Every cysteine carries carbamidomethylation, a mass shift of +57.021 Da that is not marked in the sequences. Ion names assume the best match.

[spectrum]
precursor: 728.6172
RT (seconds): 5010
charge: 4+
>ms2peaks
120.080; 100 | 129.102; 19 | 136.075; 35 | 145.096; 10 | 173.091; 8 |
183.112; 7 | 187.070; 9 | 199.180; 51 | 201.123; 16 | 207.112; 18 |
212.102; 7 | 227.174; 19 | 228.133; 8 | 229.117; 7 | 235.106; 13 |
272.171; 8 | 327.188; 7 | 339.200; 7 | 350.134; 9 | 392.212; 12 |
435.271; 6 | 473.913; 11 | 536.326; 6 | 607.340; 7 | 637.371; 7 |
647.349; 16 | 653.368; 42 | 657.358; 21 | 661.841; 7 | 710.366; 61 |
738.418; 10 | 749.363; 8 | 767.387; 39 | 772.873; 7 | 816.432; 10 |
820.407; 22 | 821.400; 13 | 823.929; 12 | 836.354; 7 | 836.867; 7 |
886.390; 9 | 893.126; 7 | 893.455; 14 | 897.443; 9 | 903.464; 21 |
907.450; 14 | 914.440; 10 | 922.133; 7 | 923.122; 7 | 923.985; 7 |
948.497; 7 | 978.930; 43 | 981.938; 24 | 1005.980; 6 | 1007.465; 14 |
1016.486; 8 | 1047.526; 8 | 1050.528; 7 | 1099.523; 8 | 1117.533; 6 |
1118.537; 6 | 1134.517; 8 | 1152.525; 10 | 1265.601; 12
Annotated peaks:
392.21,y4
749.36,y7 +ELD
820.41,y8 +A
948.50,y9 +K
661.84,y13 2+
710.37,y14 2+ +P
473.91,y14 3+
767.39,y15 2+ +N
823.93,y16 2+ +I
923.99,y18 2+ +SL
893.13,y25 3+
922.13,y26 3+ +S
235.11,b2 +FS
350.13,b3 +D
1152.53,b10
1265.60,b11 +L
129.10,y1-H2O
1134.52,b10-H2O
207.11,a2
120.08,F immonium
893.46,y25 3+ iso1
Best hit: FSDLDLKDMSLINPSSSLKAELDGSTK, very strong
Elemental formula: C125H207N31O46S
Theoretical neutral mass: 2910.4532 Da
Error: -4.6 ppm
Matched intensity: 42%
Bond coverage: 13 of 26
Protein match: Thiosulfate sulfurtransferase/rhodanese-like domain-containing protein 2 (TSTD2, Q5T7W7)
Taxon: Homo sapiens
Observed mass: 2910.440 Da

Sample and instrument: The specimen is from Homo sapiens. The sample: extract: whole proteome; method: triplex SILAC (light/medium/heavy), basic reversed-phase fractionation, Q Exactive; silac mix: light lenalidomide 1 uM, medium lenalidomide 10 uM, heavy DMSO; fraction: 17. Protein digestion was performed with trypsin. The fragments were produced by HCD.